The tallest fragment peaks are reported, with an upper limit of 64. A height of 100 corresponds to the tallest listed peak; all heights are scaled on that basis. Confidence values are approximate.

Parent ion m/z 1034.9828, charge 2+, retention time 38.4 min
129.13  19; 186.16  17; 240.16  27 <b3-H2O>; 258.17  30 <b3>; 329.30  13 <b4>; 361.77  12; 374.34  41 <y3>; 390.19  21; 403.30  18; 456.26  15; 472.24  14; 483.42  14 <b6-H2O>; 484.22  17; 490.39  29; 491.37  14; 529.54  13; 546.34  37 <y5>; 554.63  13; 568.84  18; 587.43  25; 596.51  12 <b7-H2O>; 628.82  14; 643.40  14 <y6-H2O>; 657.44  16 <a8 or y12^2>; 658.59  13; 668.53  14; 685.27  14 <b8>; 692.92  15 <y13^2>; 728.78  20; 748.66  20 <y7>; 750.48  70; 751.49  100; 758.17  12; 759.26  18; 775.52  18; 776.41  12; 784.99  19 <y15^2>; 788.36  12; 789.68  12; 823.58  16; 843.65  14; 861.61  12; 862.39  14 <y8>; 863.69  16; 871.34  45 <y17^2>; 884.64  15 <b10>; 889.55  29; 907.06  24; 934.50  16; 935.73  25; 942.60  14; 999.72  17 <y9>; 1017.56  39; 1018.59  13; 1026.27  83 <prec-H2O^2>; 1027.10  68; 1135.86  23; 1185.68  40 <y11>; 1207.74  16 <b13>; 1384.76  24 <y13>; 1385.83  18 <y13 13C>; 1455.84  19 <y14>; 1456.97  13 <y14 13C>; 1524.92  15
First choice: GSLAGDLAAQGEHNSDGDVQK
ID confidence: 99%
Elemental formula: C83H133N27O35; Calculated mass: 2067.9457 Da; Bonds covered: 11 of 20; Measured neutral mass: 2067.951 Da

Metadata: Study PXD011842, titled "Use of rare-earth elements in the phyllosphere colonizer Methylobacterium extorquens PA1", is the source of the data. Origin (species): Methylorubrum extorquens PA1. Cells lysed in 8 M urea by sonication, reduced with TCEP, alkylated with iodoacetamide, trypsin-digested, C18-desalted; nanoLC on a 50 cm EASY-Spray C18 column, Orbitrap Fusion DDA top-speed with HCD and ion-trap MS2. Sample conditions: strain: PA1; material: bacterial cells. The digesting enzyme was trypsin. Acquisition: HCD on Orbitrap Fusion. Expect fragment mass errors of up to 0.5 m/z.